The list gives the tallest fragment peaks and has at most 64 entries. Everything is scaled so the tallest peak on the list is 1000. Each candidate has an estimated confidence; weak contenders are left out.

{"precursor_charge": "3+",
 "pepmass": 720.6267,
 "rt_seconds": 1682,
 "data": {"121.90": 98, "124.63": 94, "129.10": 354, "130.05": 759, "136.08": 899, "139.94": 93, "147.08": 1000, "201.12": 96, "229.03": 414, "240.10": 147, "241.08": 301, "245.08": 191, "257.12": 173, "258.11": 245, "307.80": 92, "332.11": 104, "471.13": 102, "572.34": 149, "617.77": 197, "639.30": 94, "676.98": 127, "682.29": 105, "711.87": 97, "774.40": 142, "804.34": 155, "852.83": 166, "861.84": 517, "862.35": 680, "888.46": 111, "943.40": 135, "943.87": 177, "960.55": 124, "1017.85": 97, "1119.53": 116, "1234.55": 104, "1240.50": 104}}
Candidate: KKSLDSDESEDEEDDYQQ
Conf.: very strong
Precursor error: -3.7 ppm
Explained intensity: 64%
Cleavages seen: 9 of 17
Precursor neutral mass: 2158.858 Da
Marked peaks: y1 at 147.08; b2++ at 129.10; b5 at 572.34; b7 at 774.40; b10 at 1119.53; b11 at 1234.55; b11++ at 617.77; b12++ at 682.29; b14++ at 804.34; b15++ at 861.84; y1-NH3 at 130.05; y2-H2O at 257.12; y2-NH3 at 258.11; b15-H2O++ at 852.83; int. SL at 201.12; int. DE at 245.08; int. SDE at 332.11; immonium Y at 136.08

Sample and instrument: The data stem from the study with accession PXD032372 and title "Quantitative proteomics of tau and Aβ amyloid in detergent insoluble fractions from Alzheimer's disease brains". The sample material stems from Homo sapiens. The sample: material: frontal cortex; clinical group: Alzheimer's disease. Protease used: Lys-N. Spectra were acquired by HCD fragmentation; the instrument was Orbitrap Eclipse.